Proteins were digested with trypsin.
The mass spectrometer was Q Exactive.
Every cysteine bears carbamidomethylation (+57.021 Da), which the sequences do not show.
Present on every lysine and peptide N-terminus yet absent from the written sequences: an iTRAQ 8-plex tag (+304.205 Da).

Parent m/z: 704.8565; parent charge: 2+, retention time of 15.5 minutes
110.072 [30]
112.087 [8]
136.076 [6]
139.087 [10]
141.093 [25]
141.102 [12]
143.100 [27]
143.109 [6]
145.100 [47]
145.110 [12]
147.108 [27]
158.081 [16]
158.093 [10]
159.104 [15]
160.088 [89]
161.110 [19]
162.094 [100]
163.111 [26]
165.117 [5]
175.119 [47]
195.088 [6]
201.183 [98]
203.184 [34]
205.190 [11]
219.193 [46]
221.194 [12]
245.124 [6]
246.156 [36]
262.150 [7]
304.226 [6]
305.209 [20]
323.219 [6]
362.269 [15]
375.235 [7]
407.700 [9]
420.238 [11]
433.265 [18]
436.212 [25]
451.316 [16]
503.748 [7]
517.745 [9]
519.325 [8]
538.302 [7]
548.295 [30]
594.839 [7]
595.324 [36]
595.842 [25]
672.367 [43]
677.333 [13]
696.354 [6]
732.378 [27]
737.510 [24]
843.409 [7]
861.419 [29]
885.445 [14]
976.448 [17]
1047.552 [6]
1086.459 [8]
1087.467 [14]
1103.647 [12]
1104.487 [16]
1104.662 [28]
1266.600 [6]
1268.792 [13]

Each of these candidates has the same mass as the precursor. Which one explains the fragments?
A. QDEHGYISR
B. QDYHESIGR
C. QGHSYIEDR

A fits best. Matches (b and y ions) = 14 for A, 5 for B and 3 for C.

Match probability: 99%
Annotation: [(175.119, "y(1)+"), (262.150, "y(2)+"), (375.235, "y(3)+"), (538.302, "y(4)+"), (595.324, "y(5)+"), (732.378, "y(6)+"), (861.419, "y(7)+"), (976.448, "y(8)+"), (433.265, "b(1)+"), (548.295, "b(2)+"), (677.333, "b(3)+"), (407.700, "b(4)++"), (436.212, "b(5)++"), (517.745, "b(6)++"), (158.093, "y(1)-NH3+"), (245.124, "y(2)-NH3+"), (843.409, "y(7)-H2O+"), (696.354, "precursor-NH3++"), (110.072, "H immonium"), (112.087, "R-NH3 immonium"), (136.076, "Y immonium")]